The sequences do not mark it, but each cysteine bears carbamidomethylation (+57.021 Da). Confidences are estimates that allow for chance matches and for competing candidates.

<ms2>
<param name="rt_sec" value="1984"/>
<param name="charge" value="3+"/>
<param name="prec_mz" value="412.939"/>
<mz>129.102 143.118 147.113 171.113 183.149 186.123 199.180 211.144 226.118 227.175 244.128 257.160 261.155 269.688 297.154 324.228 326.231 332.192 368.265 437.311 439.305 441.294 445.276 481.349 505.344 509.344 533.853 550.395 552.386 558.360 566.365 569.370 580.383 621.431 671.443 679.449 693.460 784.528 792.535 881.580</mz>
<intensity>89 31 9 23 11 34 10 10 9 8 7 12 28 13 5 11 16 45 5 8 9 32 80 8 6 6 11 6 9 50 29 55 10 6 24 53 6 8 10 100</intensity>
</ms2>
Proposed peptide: VAGKPILILANK
Chance of being right: 99%
Close rivals: none found
Modified residues: none
Chemical formula: C58H105N15O14
Monoisotopic mass: 1235.7965 Da
Bonds covered: 11 of 11
Precursor neutral mass: 1235.795 Da
Peak identities: 881.58 = y8, 129.10 = y1-H2O, 445.28 = y4, 569.37 = y11²⁺, 679.45 = b7, 558.36 = y5, 332.19 = y3, 186.12 = internal GK, 441.29 = y8²⁺, 143.12 = a2, 566.37 = b6, 261.16 = y2, 671.44 = y6, 171.11 = b2, 257.16 = internal AGK, 183.15 = internal PI-CO, 324.23 = internal PIL, 533.85 = y10²⁺, 792.54 = b8, 199.18 = internal IL-CO, 211.14 = internal PI, 147.11 = y1, 227.18 = internal IL, 437.31 = internal PILI, 784.53 = y7, 244.13 = y2-NH3, 621.43 = internal PILILA, 505.34 = y9²⁺, 550.40 = internal PILIL

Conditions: Conditions of this sample: run type: standard. Precursor fragmentation: HCD. These are synthetic peptides, not a digest.